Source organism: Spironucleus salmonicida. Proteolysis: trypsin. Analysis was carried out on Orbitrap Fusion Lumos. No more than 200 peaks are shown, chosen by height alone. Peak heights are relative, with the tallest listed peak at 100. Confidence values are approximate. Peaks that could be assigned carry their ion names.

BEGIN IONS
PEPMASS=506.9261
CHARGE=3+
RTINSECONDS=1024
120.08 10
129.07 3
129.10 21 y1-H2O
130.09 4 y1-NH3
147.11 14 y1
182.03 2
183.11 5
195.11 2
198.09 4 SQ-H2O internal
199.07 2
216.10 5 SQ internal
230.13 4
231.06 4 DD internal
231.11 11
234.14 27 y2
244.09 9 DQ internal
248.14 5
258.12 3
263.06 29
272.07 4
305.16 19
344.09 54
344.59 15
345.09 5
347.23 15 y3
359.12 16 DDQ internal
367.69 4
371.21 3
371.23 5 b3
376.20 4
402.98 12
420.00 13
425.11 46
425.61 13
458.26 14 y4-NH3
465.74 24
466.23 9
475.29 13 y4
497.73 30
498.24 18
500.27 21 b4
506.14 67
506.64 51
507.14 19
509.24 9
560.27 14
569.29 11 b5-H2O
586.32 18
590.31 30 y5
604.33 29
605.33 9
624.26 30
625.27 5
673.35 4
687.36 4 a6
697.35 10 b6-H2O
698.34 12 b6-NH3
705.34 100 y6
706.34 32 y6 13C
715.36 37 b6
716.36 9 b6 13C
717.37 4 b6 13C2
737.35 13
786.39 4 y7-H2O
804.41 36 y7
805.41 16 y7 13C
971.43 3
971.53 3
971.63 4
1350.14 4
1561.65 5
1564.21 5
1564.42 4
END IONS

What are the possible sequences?
1) KIEESQVDDQLSK [almost certain]

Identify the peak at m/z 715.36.
The peak at m/z 715.36 comes from b6, that is, the first 6 residues (KIEESQ), charge 1+.

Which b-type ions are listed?
b3, b4 and b6.

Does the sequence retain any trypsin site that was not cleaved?
1: after K1.

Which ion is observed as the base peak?
Identity of m/z 705.34: y6 - the last 6 residues (DDQLSK), charge 1+.